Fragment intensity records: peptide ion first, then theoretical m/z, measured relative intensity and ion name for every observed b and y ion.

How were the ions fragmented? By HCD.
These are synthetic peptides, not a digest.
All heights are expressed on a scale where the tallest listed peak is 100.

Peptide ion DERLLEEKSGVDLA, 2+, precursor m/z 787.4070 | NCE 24
203.139	6	y2
318.166	3	y3
401.178	5	b3
474.256	3	y5
514.262	5	b4
550.783	3	b9^2
561.288	6	y6
579.293	3	b10^2
627.346	19	b5
628.828	26	b11^2
665.372	11	y12^2
686.341	100	b12^2
689.383	6	y7
729.894	90	y13^2
742.883	56	b13^2
756.389	24	b6
818.425	8	y8
885.431	23	b7
947.468	4	y9
1013.526	17	b8
1100.558	6	b9
1256.648	2	b11

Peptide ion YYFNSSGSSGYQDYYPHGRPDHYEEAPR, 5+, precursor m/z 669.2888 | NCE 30
175.119	6	y1
272.172	5	y2
327.134	23	b2
343.209	11	y3
451.212	4	y7^2
472.251	9	y4
474.202	4	b3
488.564	6	y12^3
520.915	36	y13^3
575.269	9	y14^3
601.294	7	y5
629.624	5	y15^3
663.813	20	y11^2
667.966	19	y16^3
675.277	8	b5
710.652	16	y17^3
732.342	14	y12^2
764.357	7	y6
765.007	11	y18^3
780.869	100	y13^2
784.014	9	y19^3
813.025	7	y20^3
862.400	23	y14^2
901.416	16	y7
943.932	15	y15^2
1001.446	18	y16^2
1065.475	10	y17^2

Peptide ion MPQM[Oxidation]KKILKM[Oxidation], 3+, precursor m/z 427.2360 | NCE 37
166.053	100	y1
229.101	3	b2
294.148	77	y2
357.159	3	b3
388.757	3	y6^2
407.232	44	y3
462.274	7	y7^2
520.316	25	y4
526.304	8	y8^2
557.827	2	b9^2
574.830	30	y9^2
648.411	20	y5
776.506	15	y6
923.542	8	y7
1051.600	1	y8